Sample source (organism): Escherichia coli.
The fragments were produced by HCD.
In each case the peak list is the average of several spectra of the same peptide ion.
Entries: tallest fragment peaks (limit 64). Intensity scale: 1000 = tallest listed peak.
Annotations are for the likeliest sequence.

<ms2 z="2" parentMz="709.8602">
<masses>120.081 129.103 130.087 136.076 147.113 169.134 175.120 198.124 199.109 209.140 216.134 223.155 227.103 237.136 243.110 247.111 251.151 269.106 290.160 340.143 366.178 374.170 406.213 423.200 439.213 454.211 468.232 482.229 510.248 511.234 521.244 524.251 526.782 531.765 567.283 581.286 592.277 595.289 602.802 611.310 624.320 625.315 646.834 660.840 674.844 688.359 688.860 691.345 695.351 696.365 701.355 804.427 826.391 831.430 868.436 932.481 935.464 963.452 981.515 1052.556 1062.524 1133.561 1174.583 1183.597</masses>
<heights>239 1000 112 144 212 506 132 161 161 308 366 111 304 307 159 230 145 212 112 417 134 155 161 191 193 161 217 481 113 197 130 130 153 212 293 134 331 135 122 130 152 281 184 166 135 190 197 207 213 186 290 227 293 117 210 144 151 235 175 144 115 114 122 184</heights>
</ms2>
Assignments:
  129.103 y1-H2O+
  130.087 y1-NH3+
  147.113 y1+
  406.213 y3+
  521.244 y4+
  592.277 y5+
  691.345 y6+
  701.355 prec-NH3++
  804.427 y7+
  932.481 y8+
  1174.583 y11+
Match: LMGNAQLVADC[Carbamidomethyl]VK
P(correct): 90%
Theoretical neutral mass: 1417.7058 Da; Matched intensity: 22%; Bond coverage: 8 of 12; Species: Escherichia coli; Residues the ladder does not order: L1-M2, G3-A5, C11-V12